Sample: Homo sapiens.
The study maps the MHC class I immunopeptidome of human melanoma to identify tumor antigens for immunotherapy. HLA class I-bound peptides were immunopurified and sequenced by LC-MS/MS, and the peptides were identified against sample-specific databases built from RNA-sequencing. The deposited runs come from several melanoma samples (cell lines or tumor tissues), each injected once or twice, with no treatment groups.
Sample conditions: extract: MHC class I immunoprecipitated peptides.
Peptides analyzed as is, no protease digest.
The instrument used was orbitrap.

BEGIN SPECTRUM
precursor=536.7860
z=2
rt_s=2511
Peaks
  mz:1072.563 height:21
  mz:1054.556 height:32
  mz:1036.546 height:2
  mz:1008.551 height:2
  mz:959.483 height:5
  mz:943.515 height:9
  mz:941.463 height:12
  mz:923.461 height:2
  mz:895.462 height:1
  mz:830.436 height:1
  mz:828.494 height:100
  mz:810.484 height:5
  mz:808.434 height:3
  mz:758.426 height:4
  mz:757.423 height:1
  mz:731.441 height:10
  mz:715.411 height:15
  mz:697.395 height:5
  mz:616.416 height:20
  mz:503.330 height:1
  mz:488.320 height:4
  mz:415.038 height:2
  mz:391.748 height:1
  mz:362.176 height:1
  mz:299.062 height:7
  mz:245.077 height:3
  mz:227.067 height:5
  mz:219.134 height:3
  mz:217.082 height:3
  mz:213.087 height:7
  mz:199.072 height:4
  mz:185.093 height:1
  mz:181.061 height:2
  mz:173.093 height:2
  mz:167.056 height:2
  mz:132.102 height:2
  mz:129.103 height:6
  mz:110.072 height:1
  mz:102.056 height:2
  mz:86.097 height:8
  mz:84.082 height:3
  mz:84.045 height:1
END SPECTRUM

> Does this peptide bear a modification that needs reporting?
Modifications to report: none.

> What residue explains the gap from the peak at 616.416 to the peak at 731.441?
Observed 115.025, residue mass 115.027, matched to aspartate (D).

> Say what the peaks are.
Imm-E-H2O 84.045 | Imm-K-NH3 84.082 | Imm-L/I 86.097 | a1 102.056 | y1 132.102 | internal-DP-CO 185.093 | internal-DP 213.087 | a2 217.082 | y2 219.134 | b2-H2O 227.067 | b2 245.077 | b6-H2O^2 362.176 | y4 488.320 | y5 616.416 | internal-PDKRIS 697.395 | y6 731.441 | y7-H2O 810.484 | y7 828.494 | b8-H2O 923.461 | b8 941.463 | y8 943.515 | precursor 1072.563

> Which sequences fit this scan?
EDPDKRISI
How sure: very strong